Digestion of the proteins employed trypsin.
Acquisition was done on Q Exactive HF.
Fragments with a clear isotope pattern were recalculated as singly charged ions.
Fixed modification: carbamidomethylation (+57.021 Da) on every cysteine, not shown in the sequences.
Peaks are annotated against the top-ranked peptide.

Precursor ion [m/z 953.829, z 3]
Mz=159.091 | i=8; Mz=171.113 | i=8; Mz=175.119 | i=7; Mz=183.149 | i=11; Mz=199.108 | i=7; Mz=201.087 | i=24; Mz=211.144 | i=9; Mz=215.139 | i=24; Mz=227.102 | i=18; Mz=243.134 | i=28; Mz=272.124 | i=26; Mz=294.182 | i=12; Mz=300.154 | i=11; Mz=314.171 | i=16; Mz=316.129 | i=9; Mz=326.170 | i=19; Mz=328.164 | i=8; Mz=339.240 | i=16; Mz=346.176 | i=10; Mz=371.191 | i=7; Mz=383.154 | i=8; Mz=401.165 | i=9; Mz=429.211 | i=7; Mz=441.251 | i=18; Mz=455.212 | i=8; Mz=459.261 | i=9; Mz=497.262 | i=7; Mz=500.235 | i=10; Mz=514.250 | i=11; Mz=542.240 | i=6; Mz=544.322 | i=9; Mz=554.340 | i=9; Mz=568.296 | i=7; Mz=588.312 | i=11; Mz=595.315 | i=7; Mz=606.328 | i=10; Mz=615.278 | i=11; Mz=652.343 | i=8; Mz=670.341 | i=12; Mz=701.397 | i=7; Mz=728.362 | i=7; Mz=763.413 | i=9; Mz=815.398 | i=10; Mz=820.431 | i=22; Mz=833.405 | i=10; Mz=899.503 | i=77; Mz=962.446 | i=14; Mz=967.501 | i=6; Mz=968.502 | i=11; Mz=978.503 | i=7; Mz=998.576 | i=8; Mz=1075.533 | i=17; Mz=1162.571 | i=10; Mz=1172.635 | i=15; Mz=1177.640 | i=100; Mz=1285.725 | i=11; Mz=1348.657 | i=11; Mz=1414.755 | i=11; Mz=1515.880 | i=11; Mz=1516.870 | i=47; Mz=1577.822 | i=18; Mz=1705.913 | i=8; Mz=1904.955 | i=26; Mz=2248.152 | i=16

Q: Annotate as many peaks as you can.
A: [(215.14, "a(2)"), (243.13, "b(2)"), (272.12, "AEA internal"), (294.18, "y(2)"), (300.15, "EAV internal"), (314.17, "b(3)"), (326.17, "VPE internal"), (328.16, "PTF-H2O internal"), (346.18, "PTF internal"), (371.19, "AEAV internal"), (401.17, "EAEA internal"), (441.25, "y(3)"), (459.26, "PTFL internal"), (514.25, "b(5)"), (554.34, "y(4)"), (595.32, "b(6)-H2O"), (606.33, "PTFLF internal"), (670.34, "PEVSEK internal"), (701.40, "y(5)"), (899.50, "y(7)"), (998.58, "y(8)"), (1172.64, "y(10)"), (1285.73, "y(11)"), (1348.66, "b(24)-NH3^2"), (1414.76, "y(12)"), (1577.82, "y(13)"), (1705.91, "y(14)"), (1904.96, "y(16)-NH3")]

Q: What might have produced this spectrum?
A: LEAEAVPEVSEKYEISSVPTFLFFK
Match confidence: high, 99%
Other contenders: none

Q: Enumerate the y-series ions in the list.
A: y2, y3, y4, y5, y7, y8, y10, y11, y12, y13 and y14.